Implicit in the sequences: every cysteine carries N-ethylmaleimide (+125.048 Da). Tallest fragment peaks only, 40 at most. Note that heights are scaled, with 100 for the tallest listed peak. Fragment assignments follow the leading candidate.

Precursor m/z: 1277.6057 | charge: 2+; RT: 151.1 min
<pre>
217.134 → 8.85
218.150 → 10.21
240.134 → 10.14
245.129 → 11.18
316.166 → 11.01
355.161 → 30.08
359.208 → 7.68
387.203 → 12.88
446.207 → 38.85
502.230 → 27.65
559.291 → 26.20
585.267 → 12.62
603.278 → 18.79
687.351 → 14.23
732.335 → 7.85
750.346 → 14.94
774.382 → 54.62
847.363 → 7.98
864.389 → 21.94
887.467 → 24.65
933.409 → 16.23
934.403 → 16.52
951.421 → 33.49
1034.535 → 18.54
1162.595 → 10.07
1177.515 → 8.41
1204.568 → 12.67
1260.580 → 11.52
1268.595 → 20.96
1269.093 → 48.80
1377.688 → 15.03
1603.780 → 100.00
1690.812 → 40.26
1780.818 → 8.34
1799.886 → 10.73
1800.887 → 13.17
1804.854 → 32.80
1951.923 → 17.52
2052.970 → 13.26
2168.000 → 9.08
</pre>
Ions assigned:
218.150 y2 +AK
446.207 y3 +C
559.291 y4 +L
687.351 y5 +Q
774.382 y6 +S
887.467 y7 +L
1034.535 y8 +F
1162.595 y9 +Q
1377.688 y11 +TN
1603.780 y13 +PE
1690.812 y14 +S
1804.854 y15 +N
1951.923 y16 +F
2052.970 y17 +T
2168.000 y18 +D
245.129 b2 +FP
316.166 b3 +A
387.203 b4 +A
502.230 b5 +D
603.278 b6 +T
750.346 b7 +F
864.389 b8 +N
951.421 b9 +S
1177.515 b11 +PE
1780.818 b16
585.267 b6-H2O
732.335 b7-H2O
847.363 b8-NH3
933.409 b9-H2O
934.403 b9-NH3
217.134 a2
359.208 a4
1268.595 p-H2O++
1269.093 p-NH3++
240.134 int. PAA
355.161 int. PAAD
Proposed peptide: FPAADTFNSPETNQFLSQLCAK (confidence 98%)
PTMs: only the fixed ones
Calculated monoisotopic mass: 2553.1846 Da
Precursor error: +4.8 ppm
Bonds covered: 17 of 21
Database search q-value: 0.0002

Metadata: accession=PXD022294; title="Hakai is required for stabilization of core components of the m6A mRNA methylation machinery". The sample under study is from Drosophila melanogaster. Sample conditions: strain: S2R+; material: cells; silac mix: Hakai knockdown (heavy) vs lacZ control knockdown (light), forward. The proteins were cleaved with trypsin. Fragment spectra were generated by HCD and measured on Q Exactive Plus.